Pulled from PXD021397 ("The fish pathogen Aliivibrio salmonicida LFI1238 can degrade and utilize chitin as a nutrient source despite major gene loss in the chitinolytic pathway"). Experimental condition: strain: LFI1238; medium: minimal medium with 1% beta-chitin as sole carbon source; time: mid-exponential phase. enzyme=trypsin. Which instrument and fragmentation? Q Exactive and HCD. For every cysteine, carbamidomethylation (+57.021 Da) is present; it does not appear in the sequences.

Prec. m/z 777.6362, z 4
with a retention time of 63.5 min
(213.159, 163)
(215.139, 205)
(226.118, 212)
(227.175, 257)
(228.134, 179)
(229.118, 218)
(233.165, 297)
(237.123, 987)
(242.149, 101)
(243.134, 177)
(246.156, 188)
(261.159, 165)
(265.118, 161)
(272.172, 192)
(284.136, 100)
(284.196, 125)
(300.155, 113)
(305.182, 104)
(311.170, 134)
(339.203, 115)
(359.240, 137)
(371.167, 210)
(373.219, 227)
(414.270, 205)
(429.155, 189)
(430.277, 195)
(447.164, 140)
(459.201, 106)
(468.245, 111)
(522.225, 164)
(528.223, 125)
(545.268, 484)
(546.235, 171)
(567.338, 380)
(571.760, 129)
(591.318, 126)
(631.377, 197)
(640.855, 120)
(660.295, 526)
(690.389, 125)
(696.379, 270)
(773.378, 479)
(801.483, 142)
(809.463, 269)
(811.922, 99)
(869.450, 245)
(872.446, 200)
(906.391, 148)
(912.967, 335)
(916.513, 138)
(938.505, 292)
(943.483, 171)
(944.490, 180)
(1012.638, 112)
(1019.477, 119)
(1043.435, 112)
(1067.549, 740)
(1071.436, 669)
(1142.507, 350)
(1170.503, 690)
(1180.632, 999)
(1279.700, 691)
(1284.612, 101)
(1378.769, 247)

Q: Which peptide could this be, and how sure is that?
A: TYDTDRDGFVISGGGGMVVIEELEHALAR (high)

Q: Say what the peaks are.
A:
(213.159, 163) [internal VI]
(215.139, 205) [internal IE-CO]
(226.118, 212) [n/a]
(227.175, 257) [n/a]
(228.134, 179) [n/a]
(229.118, 218) [n/a]
(233.165, 297) [n/a]
(237.123, 987) [a2]
(242.149, 101) [n/a]
(243.134, 177) [internal IE]
(246.156, 188) [y2]
(261.159, 165) [n/a]
(265.118, 161) [b2]
(272.172, 192) [n/a]
(284.136, 100) [n/a]
(284.196, 125) [n/a]
(300.155, 113) [n/a]
(305.182, 104) [n/a]
(311.170, 134) [n/a]
(339.203, 115) [n/a]
(359.240, 137) [y3]
(371.167, 210) [n/a]
(373.219, 227) [n/a]
(414.270, 205) [n/a]
(429.155, 189) [n/a]
(430.277, 195) [y4]
(447.164, 140) [n/a]
(459.201, 106) [n/a]
(468.245, 111) [n/a]
(522.225, 164) [n/a]
(528.223, 125) [n/a]
(545.268, 484) [n/a]
(546.235, 171) [n/a]
(567.338, 380) [y5]
(571.760, 129) [n/a]
(591.318, 126) [n/a]
(631.377, 197) [n/a]
(640.855, 120) [n/a]
(660.295, 526) [n/a]
(690.389, 125) [n/a]
(696.379, 270) [y6]
(773.378, 479) [precursor-NH3⁴⁺]
(801.483, 142) [n/a]
(809.463, 269) [y7]
(811.922, 99) [n/a]
(869.450, 245) [y17²⁺]
(872.446, 200) [n/a]
(906.391, 148) [b18-NH3²⁺]
(912.967, 335) [y18²⁺]
(916.513, 138) [n/a]
(938.505, 292) [y8]
(943.483, 171) [n/a]
(944.490, 180) [n/a]
(1012.638, 112) [n/a]
(1019.477, 119) [n/a]
(1043.435, 112) [n/a]
(1067.549, 740) [y9]
(1071.436, 669) [b9]
(1142.507, 350) [a10]
(1170.503, 690) [b10]
(1180.632, 999) [y10]
(1279.700, 691) [y11]
(1284.612, 101) [n/a]
(1378.769, 247) [y12]

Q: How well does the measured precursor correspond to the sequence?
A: The calculated m/z comes out at 777.6330, for an error of +4.1 ppm.